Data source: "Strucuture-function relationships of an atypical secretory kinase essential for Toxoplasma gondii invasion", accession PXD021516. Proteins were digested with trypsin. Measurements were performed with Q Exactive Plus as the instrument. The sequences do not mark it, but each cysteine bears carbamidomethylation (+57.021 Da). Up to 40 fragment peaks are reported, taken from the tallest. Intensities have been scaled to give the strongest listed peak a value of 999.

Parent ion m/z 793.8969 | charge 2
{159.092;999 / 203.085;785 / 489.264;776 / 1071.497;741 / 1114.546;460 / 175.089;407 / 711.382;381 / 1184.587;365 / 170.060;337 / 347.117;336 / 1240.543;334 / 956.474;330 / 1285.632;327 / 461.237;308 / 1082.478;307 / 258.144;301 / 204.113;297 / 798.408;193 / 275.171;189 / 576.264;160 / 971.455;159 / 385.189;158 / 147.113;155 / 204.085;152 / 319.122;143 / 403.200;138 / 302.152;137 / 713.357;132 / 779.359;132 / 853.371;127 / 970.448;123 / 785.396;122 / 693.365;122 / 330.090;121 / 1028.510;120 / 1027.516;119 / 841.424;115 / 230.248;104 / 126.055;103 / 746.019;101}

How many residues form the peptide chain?
The peptide has 15 residues.

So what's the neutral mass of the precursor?
1585.779 Da, which is the difference m/z − 1.00728 multiplied by 2.

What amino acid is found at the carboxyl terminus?
Lysine, K.

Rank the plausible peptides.
MAVTLTEQSHPTSGK - 99%

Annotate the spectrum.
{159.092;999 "?" / 203.085;785 "b2" / 489.264;776 "y5" / 1071.497;741 "y10" / 1114.546;460 "?" / 175.089;407 "a2" / 711.382;381 "?" / 1184.587;365 "y11" / 170.060;337 "?" / 347.117;336 "?" / 1240.543;334 "?" / 956.474;330 "?" / 1285.632;327 "y12" / 461.237;308 "?" / 1082.478;307 "?" / 258.144;301 "?" / 204.113;297 "?" / 798.408;193 "?" / 275.171;189 "?" / 576.264;160 "?" / 971.455;159 "?" / 385.189;158 "b4-H2O" / 147.113;155 "y1" / 204.085;152 "?" / 319.122;143 "?" / 403.200;138 "b4" / 302.152;137 "b3" / 713.357;132 "y7" / 779.359;132 "?" / 853.371;127 "?" / 970.448;123 "y9" / 785.396;122 "?" / 693.365;122 "?" / 330.090;121 "?" / 1028.510;120 "?" / 1027.516;119 "?" / 841.424;115 "y8" / 230.248;104 "?" / 126.055;103 "?" / 746.019;101 "?"}

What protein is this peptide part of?
P-type sodium-transporting ATPase4 (TGGT1_278660, S7UZZ0), residues 163 to 177.

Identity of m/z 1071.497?
m/z 1071.497 represents y10, namely the last 10 residues (TEQSHPTSGK), charge 1+.